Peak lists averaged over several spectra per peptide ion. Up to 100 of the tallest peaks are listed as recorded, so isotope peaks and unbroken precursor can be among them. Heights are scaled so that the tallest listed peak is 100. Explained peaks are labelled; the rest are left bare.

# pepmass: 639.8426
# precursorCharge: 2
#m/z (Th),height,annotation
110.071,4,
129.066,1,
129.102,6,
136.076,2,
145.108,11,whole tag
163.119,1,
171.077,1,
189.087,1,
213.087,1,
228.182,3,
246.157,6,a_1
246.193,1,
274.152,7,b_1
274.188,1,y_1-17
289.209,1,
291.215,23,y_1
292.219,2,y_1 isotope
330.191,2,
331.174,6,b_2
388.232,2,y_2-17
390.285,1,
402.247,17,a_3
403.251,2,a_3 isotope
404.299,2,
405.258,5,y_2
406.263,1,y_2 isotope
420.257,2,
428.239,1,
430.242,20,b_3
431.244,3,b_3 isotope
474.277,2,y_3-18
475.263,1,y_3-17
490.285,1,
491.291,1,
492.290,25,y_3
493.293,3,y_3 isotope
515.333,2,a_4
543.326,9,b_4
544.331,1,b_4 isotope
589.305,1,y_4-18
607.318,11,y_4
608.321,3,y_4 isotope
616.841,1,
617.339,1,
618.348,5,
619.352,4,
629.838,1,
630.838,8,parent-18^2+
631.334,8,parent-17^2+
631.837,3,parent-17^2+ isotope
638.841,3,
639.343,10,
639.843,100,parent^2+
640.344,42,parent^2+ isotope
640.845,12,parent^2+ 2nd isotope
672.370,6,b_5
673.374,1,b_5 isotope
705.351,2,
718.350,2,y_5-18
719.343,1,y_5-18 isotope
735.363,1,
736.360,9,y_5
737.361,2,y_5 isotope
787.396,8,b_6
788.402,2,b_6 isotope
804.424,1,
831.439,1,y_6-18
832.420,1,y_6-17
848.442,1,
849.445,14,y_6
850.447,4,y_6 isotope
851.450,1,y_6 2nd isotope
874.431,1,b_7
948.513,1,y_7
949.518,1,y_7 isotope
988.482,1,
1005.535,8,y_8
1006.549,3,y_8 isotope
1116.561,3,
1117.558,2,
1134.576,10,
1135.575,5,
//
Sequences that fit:
* [iTRAQ4plex]-EGVLEDSNK[iTRAQ4plex] (prob. 99%)
Monoisotopic mass: 1277.6707 Da

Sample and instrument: Taxonomy: Plasmodium falciparum. Ions fragmented via HCD.